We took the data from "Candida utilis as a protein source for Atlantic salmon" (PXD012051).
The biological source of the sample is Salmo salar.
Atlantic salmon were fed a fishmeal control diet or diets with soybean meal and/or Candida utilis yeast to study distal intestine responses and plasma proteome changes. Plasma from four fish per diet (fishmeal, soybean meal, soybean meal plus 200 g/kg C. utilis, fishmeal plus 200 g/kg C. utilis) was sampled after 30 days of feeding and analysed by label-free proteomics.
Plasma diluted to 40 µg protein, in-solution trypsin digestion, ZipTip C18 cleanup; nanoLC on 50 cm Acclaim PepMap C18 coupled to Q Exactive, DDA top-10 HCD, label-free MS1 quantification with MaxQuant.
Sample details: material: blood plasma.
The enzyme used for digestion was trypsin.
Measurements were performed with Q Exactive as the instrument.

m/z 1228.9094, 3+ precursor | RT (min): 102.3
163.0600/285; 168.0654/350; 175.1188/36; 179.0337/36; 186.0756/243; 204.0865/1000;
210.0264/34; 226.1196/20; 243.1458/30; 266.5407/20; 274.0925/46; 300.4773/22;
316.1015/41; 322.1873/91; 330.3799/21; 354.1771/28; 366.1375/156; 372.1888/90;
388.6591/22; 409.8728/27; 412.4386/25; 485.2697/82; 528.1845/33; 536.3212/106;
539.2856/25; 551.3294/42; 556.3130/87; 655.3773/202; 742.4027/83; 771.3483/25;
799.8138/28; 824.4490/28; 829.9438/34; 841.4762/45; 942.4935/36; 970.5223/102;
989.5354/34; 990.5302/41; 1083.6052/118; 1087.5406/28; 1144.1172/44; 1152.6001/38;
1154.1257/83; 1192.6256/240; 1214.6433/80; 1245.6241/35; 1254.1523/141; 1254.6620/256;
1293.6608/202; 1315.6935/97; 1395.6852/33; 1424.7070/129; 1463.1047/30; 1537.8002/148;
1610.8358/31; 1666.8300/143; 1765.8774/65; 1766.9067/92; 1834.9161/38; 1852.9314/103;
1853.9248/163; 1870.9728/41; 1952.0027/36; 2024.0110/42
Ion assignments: no ion series assigned
ID: no peptide assigned